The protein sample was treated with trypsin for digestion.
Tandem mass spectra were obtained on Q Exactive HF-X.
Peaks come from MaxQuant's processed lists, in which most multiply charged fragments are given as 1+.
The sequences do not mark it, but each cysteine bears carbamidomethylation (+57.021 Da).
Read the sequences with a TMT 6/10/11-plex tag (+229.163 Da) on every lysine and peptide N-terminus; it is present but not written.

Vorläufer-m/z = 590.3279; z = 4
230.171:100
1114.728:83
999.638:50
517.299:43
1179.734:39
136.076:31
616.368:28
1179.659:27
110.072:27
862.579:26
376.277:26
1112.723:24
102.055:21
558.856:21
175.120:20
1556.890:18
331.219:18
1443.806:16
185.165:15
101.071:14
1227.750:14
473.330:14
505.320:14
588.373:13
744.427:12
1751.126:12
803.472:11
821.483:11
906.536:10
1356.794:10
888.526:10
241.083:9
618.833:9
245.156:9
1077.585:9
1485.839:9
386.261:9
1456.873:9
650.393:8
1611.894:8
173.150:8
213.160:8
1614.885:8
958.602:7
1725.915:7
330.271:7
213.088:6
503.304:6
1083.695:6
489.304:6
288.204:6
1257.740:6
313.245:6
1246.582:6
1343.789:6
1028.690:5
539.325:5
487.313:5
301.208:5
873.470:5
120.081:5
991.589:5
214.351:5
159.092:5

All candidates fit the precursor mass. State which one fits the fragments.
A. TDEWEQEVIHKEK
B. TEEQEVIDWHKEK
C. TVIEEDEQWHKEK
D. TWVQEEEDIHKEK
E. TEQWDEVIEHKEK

Final answer: D, TWVQEEEDIHKEK. Matching the b and y ions to the spectrum gives 7 for A, 6 for B, 5 for C, 15 for D and 5 for E.

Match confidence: 0.99
Annotated peaks:
y1: 376.277
y2: 505.320
y3: 862.579
y4: 999.638
y5: 1112.723
y6: 1227.750
y7: 1356.794
y8: 1485.839
y9: 1614.885
b1: 331.219
b2: 517.299
b3: 616.368
b4: 744.427
b5: 873.470
b8: 1246.582
y2-H2O: 487.313
y10-NH3: 1725.915
a2: 489.304
a3: 588.373
precursor++: 1179.659
Imm-Q: 101.071
Imm-E: 102.055
Imm-H: 110.072
Imm-W: 159.092
tag ion: 230.171